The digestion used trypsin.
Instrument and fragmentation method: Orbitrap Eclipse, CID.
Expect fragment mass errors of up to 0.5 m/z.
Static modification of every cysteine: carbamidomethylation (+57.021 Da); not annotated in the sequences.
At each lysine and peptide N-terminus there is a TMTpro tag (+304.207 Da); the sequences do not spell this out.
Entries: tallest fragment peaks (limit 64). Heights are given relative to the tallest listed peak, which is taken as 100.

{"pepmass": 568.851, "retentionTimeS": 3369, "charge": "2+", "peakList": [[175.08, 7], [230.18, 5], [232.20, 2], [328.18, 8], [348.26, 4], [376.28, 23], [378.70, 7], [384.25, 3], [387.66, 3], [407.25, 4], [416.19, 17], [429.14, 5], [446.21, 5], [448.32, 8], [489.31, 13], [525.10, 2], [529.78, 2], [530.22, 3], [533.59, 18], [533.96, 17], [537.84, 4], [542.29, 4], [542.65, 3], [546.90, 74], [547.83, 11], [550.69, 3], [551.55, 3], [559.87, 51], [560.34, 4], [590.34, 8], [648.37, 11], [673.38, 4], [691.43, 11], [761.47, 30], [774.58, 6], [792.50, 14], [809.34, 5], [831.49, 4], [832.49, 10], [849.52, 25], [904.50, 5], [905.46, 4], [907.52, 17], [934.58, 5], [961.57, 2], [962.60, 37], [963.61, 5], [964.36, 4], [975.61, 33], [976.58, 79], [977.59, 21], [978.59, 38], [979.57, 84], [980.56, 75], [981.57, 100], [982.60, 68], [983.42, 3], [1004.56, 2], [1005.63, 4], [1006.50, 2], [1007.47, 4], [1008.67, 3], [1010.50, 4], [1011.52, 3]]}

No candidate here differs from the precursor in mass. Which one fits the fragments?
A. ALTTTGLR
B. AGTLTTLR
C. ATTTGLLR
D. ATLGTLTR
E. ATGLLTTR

A

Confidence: very high
Interpreted peaks:
m/z 559.87: p-H2O++
m/z 962.60: b7
m/z 761.47: y7
m/z 849.52: b6
m/z 376.28: b1
m/z 792.50: b5
m/z 489.31: b2
m/z 648.37: y6
m/z 691.43: b4
m/z 832.49: b6-NH3
m/z 328.18: y3-NH3
m/z 590.34: b3
m/z 175.08: y1
m/z 774.58: b5-H2O
m/z 963.61: b7 M+1
m/z 446.21: y4
m/z 934.58: a7
m/z 348.26: a1
m/z 831.49: b6-H2O
m/z 673.38: b4-H2O
m/z 530.22: y5-NH3